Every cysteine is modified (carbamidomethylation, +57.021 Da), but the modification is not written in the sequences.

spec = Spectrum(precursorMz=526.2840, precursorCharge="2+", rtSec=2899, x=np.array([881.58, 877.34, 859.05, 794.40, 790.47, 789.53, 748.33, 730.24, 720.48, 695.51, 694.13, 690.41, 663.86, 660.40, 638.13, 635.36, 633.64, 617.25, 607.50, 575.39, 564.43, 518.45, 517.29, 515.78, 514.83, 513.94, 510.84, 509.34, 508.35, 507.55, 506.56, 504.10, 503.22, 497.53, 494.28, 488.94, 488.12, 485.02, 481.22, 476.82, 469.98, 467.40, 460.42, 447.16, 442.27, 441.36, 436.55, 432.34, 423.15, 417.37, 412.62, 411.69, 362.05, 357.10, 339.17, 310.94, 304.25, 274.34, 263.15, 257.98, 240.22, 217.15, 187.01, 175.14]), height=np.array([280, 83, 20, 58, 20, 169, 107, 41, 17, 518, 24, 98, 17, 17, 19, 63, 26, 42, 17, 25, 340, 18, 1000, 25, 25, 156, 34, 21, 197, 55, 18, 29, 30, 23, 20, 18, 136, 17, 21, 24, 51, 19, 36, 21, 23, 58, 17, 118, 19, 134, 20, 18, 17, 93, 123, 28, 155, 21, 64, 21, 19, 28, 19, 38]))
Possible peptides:
1. GLSVMFLER | 0.99
PTMs: none
Molecular formula: C47H78N12O13S
Monoisotopic mass: 1050.5532 Da
Explained intensity: 67%
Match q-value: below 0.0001
Observed mass: 1050.553 Da
Order not shown by the fragments: G1-L2
Labelled peaks:
y1 175.14
b3 257.98
y2 304.25
b4-18 or y5-18(2+) 339.17
b4 357.10
y3 417.37
y7-18(2+) 432.34
y7(2+) 441.36
b5 488.12
b5 M+1 488.94
prec-18(2+) 517.29
y4 564.43
b6-18 617.25
b6 635.36
y5 695.51
b7 748.33
y6 794.40
b8 877.34
y7 881.58

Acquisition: The origin of the sample is Verticillium longisporum. The study compares the secreted proteins (exoproteome) of the vascular plant pathogen Verticillium longisporum grown in different media, including non-plant media, pectin-rich simulated xylem medium and xylem sap extracted from Brassica napus. Pre-grown mycelium was shifted into each medium for four days, and supernatant proteins were analysed by gel-based label-free LC-MS/MS. Recorded for this sample: strain: Vl43; material: culture supernatant (exoproteome); medium: simulated xylem medium; time: 4 days in test medium after 4 days pre-culture. Proteins were subjected to digestion with trypsin. Instrument = LTQ Orbitrap Velos; fragmentation = CID. MS2 resolution: low (0.5 m/z tolerance).